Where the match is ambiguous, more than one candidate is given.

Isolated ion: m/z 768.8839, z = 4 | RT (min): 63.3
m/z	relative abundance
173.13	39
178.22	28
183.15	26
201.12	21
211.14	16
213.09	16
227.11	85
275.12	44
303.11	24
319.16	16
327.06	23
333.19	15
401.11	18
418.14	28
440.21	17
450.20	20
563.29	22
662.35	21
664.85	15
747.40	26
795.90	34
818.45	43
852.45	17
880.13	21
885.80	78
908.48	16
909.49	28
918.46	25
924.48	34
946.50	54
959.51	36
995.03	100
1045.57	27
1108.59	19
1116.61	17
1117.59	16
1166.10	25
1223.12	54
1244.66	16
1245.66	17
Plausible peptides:
- NM[Carbamidomethyl]DPLNDNIATLLHQSSDKFVSELWK: 25%
- [Carbamidomethyl]-NMDPLNDNIATLLHQSSDKFVSELWK: 10%
Matched peaks for the first candidate: 183.15 [internal PL-CO] | 211.14 [internal PL] | 213.09 [internal DP] | 275.12 [a2] | 303.11 [b2] | 333.19 [y2] | 401.11 [b3-NH3] | 418.14 [b3] | 440.21 [internal DPLN] | 662.35 [y5] | 795.90 [y13++] | 852.45 [y14++] | 885.80 [y23+++] | 908.48 [y7] | 959.51 [y16++] | 995.03 [y17++] | 1108.59 [y19++] | 1166.10 [y20++] | 1223.12 [y21++]

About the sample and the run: In terms of species, the sample is from Homo sapiens. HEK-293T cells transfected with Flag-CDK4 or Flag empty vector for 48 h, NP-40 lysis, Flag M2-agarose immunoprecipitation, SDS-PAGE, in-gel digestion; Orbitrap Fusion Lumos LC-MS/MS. Sample details: strain: HEK-293T; material: cells; genotype: Flag empty vector; treatment: anti-Flag immunoprecipitation; time: 48 h after transfection; extract: Flag M2-agarose pull-down, SDS-PAGE. Protein cleavage by trypsin. Instrument: Orbitrap Fusion Lumos; fragmentation: HCD.